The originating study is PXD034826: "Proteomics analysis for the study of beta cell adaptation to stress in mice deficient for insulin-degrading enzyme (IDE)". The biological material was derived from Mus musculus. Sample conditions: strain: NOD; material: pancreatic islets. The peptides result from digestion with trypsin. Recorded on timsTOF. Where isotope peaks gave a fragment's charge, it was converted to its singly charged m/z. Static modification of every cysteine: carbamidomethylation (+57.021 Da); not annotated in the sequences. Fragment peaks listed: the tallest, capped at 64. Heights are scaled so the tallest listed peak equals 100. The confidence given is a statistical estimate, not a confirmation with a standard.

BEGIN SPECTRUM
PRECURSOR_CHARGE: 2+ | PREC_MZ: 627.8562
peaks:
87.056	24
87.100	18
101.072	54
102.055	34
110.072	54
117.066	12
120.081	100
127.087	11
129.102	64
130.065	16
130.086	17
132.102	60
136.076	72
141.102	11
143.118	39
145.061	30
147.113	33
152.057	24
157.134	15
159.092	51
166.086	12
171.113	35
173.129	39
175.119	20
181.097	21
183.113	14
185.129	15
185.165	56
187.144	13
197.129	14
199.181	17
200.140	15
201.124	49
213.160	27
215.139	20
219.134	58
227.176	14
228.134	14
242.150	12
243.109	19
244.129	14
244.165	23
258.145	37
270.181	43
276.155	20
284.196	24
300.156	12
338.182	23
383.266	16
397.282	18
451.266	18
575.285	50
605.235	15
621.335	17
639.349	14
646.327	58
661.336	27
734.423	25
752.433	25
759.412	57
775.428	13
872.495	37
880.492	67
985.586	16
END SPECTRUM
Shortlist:
1) VTHLSTLQVGSL - 99%
Mods: none; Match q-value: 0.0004; From protein: Hydroxyacylglutathione hydrolase, mitochondrial (Hagh, Q99KB8); Position in protein: 138-149; Species: Mus musculus; Measured neutral mass: 1253.698 Da
Assignments:
m/z 101.072: immonium Q
m/z 110.072: immonium H
m/z 132.102: y1
m/z 173.129: a2
m/z 183.113: b2-H2O
m/z 201.124: b2
m/z 219.134: y2
m/z 244.129: internal-VGS
m/z 258.145: y3-H2O
m/z 276.155: y3
m/z 338.182: b3
m/z 451.266: b4
m/z 621.335: b6-H2O
m/z 639.349: b6
m/z 734.423: b7-H2O
m/z 752.433: b7
m/z 880.492: b8